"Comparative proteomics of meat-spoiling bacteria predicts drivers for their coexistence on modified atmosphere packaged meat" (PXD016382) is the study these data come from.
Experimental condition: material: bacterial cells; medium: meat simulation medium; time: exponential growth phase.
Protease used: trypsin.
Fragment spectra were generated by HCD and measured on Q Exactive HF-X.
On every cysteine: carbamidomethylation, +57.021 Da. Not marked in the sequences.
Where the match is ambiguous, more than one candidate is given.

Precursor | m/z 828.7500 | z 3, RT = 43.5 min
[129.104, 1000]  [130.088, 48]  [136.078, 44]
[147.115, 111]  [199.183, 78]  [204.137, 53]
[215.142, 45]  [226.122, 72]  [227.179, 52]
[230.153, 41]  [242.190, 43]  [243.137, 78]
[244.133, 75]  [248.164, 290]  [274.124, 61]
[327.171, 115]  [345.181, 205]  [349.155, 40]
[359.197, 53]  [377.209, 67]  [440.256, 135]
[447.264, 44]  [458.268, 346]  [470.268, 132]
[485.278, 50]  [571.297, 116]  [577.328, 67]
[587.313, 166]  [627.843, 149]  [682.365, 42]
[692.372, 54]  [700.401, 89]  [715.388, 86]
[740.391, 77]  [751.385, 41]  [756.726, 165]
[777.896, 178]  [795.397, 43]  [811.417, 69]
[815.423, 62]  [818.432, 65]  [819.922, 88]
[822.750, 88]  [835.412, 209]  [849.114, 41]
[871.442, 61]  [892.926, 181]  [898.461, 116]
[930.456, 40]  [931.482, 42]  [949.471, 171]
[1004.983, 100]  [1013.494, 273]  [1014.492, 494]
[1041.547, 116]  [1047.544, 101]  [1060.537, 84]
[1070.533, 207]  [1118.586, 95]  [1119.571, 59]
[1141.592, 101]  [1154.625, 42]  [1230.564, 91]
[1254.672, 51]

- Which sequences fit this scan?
  1) TDKIEIDN[Deamidated]NADLKDGTYSLETK	98%

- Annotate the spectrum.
  129.104 is y1-H2O, 458.268 is b4, 248.164 is y2, 1013.494 is y9, 835.412 is y15^2, 1070.533 is y19^2, 345.181 is b3, 892.926 is y16^2, 777.896 is y14^2, 949.471 is y17^2, 587.313 is b5, 756.726 is y20^3, 627.843 is y11^2, 440.256 is b4-H2O, 571.297 is y10^2, 898.461 is y8, 327.171 is b3-H2O, 147.115 is y1, 1141.592 is y10, 1004.983 is y18-H2O^2, 1230.564 is b11, 700.401 is b6, 822.750 is precursor-H2O^3, 243.137 is int IE, 740.391 is y6, 244.133 is int DK, 377.209 is y3, 577.328 is y5, 815.423 is b7, 359.197 is y3-H2O, 1254.672 is y11, 130.088 is y1-NH3, 215.142 is int IE-CO, 136.078 is imm Y, 242.190 is int KI, 230.153 is y2-H2O, 930.456 is b8